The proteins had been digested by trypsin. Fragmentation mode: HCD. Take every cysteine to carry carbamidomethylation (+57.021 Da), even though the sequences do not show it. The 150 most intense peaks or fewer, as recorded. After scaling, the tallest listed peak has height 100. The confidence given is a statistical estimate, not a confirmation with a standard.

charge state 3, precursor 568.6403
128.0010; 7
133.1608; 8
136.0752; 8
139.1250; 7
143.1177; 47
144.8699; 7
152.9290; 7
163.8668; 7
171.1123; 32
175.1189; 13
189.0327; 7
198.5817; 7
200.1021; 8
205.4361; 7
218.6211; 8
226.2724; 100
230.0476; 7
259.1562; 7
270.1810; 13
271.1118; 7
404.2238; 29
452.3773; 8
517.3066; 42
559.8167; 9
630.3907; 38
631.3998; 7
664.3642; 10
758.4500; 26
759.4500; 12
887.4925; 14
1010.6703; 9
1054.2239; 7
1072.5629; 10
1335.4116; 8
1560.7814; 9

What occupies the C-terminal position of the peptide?
Arginine (R).

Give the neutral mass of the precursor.
M = (m/z − 1.00728) × 3 = 1702.899 Da.

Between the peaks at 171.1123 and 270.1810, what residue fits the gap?
Subtraction gives 99.0687, which matches the residue mass of valine (V) (99.0684).

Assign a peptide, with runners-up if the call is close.
AVVAQYNAEQLITQR
Certainty: 99%

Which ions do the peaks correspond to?
imm Y at 136.0752 | a2 at 143.1177 | b2 at 171.1123 | y1 at 175.1189 | int. AQ at 200.1021 | y4^2+ at 259.1562 | b3 at 270.1810 | y3 at 404.2238 | y4 at 517.3066 | y5 at 630.3907 | y5 M+1 at 631.3998 | y6 at 758.4500 | y6 M+1 at 759.4500 | y7 at 887.4925 | y9 at 1072.5629

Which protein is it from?
Prohibitin (CHLRE_12g519350v5, A8J633, Chlamydomonas reinhardtii), residues 137 to 151.

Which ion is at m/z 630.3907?
m/z 630.3907 = y5; the last 5 residues (LITQR), charge 1+.

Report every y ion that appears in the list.
y1, y3, y4, y5, y6, y7 and y9.